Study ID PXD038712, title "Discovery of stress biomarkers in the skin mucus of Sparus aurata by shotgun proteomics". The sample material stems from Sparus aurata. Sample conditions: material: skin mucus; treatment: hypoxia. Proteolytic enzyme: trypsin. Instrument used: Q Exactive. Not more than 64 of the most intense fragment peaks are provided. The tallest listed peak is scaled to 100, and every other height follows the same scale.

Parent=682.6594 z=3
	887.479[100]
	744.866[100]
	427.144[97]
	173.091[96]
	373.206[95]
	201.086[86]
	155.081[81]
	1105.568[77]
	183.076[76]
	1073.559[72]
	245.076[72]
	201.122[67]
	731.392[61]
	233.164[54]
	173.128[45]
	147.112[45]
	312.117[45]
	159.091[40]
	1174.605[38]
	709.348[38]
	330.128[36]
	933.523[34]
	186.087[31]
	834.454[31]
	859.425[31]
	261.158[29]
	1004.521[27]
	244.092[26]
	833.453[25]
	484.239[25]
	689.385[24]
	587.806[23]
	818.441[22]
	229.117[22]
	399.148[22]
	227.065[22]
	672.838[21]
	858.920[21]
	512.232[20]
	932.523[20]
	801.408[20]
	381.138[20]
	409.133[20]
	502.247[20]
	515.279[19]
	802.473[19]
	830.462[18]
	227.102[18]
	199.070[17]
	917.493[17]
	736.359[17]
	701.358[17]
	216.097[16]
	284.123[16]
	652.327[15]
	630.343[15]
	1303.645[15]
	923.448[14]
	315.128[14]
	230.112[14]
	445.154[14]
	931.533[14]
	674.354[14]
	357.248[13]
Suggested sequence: EAEDIANETWGVTKEPEK
Confidence in the match: 0.99
Next best: -
Theoretical neutral mass: 2044.9589 Da
Precursor error: -1.2 ppm
Intensity explained: 70%
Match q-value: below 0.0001
Peak annotations:
147.112: y1
373.206: y3
502.247: y4
630.343: y5
731.392: y6
830.462: y7
887.479: y8
1073.559: y9
1174.605: y10
587.806: y10(2+)
1303.645: y11
652.327: y11(2+)
709.348: y12(2+)
744.866: y13(2+)
801.408: y14(2+)
858.920: y15(2+)
923.448: y16(2+)
201.086: b2
330.128: b3
445.154: b4
484.239: y4-H2O
736.359: y13-NH3(2+)
183.076: b2-H2O
312.117: b3-H2O
427.144: b4-H2O
173.091: a2
173.128: int(VT-CO)
186.087: int(AN)
201.122: int(VT)
216.097: int(NE-CO)
227.065: int(ED-H2O)
227.102: int(EP)
229.117: int(DI)
244.092: int(NE)
245.076: int(ED)
315.128: int(ANE)
159.091: immonium W
859.425: y15(2+) isotope